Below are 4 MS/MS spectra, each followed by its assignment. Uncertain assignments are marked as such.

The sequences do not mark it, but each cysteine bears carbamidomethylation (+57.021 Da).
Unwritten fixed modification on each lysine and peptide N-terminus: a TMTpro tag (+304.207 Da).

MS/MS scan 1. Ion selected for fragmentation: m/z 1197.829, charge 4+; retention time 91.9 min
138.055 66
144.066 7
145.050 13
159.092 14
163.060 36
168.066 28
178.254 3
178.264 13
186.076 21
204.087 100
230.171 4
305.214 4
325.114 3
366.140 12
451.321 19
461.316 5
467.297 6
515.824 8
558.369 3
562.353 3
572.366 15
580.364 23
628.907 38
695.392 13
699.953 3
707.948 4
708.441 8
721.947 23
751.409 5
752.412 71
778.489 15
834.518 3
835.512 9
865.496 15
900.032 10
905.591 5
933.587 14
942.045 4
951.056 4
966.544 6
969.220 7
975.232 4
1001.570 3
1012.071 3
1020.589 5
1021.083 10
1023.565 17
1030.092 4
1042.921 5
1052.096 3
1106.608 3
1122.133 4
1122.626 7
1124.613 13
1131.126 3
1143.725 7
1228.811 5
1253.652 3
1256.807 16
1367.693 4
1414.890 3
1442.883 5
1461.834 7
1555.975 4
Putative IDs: none found

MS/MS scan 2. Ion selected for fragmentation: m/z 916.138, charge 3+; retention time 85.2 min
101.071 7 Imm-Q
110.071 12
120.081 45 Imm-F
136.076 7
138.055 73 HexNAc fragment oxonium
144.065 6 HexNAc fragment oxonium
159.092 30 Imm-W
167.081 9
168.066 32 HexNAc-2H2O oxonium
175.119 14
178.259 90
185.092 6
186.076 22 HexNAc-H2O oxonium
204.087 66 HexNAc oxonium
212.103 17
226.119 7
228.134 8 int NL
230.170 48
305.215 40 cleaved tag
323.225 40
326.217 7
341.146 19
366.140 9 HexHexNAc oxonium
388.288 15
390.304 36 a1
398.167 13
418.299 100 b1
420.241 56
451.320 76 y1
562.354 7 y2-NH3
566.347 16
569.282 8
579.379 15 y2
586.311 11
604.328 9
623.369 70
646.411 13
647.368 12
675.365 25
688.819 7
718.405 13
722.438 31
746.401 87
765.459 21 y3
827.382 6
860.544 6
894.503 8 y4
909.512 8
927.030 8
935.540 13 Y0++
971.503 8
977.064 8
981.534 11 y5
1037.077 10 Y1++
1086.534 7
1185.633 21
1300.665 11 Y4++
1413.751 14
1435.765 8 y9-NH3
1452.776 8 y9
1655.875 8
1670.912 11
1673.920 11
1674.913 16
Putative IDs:
* IPFNLSEWQK, glycosylated (about 876 Da of glycan, composition uncertain): very likely, 90%

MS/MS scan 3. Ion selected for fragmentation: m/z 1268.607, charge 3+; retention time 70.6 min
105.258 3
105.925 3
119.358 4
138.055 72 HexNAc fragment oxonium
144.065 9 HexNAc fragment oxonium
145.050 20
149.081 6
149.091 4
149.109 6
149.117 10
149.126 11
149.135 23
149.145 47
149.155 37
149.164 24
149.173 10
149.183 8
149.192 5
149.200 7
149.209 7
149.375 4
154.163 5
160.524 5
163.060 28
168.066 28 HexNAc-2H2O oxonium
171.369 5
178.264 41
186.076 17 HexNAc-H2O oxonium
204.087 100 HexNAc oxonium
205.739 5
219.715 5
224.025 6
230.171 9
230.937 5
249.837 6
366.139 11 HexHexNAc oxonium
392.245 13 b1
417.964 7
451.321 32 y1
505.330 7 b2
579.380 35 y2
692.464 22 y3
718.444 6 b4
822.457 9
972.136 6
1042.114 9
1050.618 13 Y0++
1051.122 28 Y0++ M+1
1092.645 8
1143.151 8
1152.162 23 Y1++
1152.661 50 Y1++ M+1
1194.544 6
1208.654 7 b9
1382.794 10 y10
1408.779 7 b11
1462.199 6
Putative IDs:
* SIN[Glycan:HexNAc2Hex8]VTGQGFSLIQK selected as M+1: very likely, 90%

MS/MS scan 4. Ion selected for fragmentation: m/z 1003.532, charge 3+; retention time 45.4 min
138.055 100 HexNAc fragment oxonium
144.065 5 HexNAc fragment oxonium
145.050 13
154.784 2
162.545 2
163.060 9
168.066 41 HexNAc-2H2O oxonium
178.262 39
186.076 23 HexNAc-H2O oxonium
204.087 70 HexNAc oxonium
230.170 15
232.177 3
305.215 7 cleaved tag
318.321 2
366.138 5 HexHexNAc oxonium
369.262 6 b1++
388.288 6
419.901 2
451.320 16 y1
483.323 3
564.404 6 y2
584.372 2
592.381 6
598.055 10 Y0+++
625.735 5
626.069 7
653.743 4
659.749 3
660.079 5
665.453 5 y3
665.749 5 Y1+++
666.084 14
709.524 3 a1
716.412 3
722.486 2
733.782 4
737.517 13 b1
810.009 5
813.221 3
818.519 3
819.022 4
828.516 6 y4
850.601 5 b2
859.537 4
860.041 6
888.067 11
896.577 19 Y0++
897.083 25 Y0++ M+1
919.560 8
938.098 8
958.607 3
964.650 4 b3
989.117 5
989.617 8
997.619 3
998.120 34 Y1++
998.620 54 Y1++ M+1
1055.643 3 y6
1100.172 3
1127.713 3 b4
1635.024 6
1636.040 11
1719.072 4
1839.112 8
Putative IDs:
* KLN[Glycan:HexNAc2Hex5]YTLK: very likely, 90%

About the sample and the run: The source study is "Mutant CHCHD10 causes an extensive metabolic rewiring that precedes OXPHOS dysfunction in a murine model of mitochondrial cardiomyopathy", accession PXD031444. Sample origin: Mus musculus. Proteins were subjected to digestion with trypsin. These are HCD spectra acquired on Orbitrap Fusion Lumos.